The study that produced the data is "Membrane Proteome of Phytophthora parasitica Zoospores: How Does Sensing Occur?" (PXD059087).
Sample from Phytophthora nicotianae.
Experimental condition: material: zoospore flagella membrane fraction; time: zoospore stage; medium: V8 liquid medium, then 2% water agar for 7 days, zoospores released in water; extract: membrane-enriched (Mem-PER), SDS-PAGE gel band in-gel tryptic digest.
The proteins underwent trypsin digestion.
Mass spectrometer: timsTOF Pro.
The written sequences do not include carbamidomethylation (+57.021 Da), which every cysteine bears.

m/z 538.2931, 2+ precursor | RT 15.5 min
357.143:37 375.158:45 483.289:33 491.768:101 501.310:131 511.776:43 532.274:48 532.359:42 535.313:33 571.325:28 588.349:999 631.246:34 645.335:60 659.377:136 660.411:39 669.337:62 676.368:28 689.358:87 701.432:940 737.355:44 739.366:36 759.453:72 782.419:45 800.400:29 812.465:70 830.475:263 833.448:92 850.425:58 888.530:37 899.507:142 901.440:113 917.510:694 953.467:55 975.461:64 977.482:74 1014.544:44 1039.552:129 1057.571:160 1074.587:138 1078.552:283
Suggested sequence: GTSELSQVVR (confidence 0.99)
Modified residues: none; Mass error: +4.4 ppm; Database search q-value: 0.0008; Precursor neutral mass: 1074.572 Da
Labelled peaks: b4-H2O = 357.143, y4 = 501.310, y5-NH3 = 571.325, y5 = 588.349, y6 = 701.432, y7-H2O = 812.465, y7 = 830.475, y8-H2O = 899.507, y8 = 917.510